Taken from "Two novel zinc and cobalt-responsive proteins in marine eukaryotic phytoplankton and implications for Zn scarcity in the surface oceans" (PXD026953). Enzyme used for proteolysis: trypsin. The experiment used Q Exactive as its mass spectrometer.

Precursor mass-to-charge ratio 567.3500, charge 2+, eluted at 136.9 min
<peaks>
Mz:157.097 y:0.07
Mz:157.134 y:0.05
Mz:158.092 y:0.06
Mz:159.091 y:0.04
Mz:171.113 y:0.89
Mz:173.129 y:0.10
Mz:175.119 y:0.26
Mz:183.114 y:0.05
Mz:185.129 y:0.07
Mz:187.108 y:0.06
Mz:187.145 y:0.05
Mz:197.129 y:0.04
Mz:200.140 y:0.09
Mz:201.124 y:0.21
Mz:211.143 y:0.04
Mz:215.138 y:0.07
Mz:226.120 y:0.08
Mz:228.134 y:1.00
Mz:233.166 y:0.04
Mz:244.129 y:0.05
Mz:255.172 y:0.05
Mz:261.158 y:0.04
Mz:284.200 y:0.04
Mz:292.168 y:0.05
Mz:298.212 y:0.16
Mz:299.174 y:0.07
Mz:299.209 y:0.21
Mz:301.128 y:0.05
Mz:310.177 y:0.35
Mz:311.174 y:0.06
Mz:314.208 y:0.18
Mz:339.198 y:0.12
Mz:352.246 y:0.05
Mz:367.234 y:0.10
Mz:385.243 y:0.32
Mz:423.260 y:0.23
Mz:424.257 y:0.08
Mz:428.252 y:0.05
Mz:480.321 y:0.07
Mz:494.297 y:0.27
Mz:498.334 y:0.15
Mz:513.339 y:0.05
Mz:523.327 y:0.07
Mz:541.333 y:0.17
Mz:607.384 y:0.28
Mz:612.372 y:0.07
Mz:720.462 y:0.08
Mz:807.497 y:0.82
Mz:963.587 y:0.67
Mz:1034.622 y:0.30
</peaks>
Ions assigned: {"y2+": 310.177, "y3+": 423.260, "y4+": 494.297, "y5+": 607.384, "y6+": 720.462, "y7+": 807.497, "y9+": 963.587, "y10+": 1034.622, "b2+": 171.113, "b3+": 228.134, "y2-H2O+": 292.168, "a3+": 200.140, "int(GV)": 157.097, "int(LA-CO)": 157.134, "int(SL-CO)": 173.129, "int(SL-H2O)": 183.114, "int(LA)": 185.129, "int(VS)": 187.108, "int(SL)": 201.124, "int(GVS-H2O)": 226.120, "int(GVS)": 244.129, "int(LLA)": 298.212, "int(SLL)": 314.208, "int(SLLA)": 385.243}
Possible identities: {"VAGVSLLALYK": "98%"}
Formula: C54H92N12O14; Mass error: -0.1 ppm; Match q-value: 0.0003; Order not fixed by the main ion series: Y10-K11